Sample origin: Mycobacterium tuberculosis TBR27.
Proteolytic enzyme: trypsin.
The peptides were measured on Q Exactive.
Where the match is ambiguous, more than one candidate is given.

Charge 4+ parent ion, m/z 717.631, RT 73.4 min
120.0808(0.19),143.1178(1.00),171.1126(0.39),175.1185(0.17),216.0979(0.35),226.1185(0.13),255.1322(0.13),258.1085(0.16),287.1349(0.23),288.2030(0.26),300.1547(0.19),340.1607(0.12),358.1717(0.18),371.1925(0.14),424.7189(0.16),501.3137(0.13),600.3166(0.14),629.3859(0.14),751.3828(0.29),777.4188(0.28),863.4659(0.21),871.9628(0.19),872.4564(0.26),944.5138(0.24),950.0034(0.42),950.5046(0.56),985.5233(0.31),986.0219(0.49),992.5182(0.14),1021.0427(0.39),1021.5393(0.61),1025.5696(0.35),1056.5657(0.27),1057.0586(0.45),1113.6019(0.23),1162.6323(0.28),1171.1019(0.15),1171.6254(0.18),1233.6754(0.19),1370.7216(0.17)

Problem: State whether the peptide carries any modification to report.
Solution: Affirmative: carbamidomethylation on C15.

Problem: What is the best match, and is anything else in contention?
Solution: AVSGAAADLAAAGVC[Carbamidomethyl]VLHAHGPQNVLELR
Certainty: firm, 99%
Competing matches: none in contention

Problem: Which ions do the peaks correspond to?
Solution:
* 175.1185 = y1 +R
* 288.2030 = y2 +L
* 629.3859 = y5 +VLE
* 1025.5696 = y9
* 1162.6323 = y10 +H
* 1233.6754 = y11 +A
* 1370.7216 = y12 +H
* 871.9628 = y15(2+) +C[Carbamidomethyl]VL
* 950.0034 = y17(2+) +GV
* 985.5233 = y18(2+) +A
* 1021.0427 = y19(2+) +A
* 1056.5657 = y20(2+) +A
* 171.1126 = b2 +AV
* 143.1178 = a2
* 216.0979 = int(SGA)
* 226.1185 = int(PQ)
* 258.1085 = int(AAD)
* 287.1349 = int(SGAA)
* 300.1547 = int(ADL)
* 340.1607 = int(PQN)
* 371.1925 = int(AADL)
* 872.4564 = y15(2+) iso1
* 950.5046 = y17(2+) iso1
* 986.0219 = y18(2+) iso1
* 1021.5393 = y19(2+) iso1
* 1057.0586 = y20(2+) iso1

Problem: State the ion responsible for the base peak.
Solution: The peak at m/z 143.1178 comes from a2, that is, the first 2 residues (AV), charge 1+, minus CO.

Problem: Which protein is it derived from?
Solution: UDP-N-acetylglucosamine--N-acetylmuramyl-(pentapeptide) pyrophosphoryl-undecaprenol N-acetylglucosamine transferase (murG, P9WJK9), residues 247 to 275.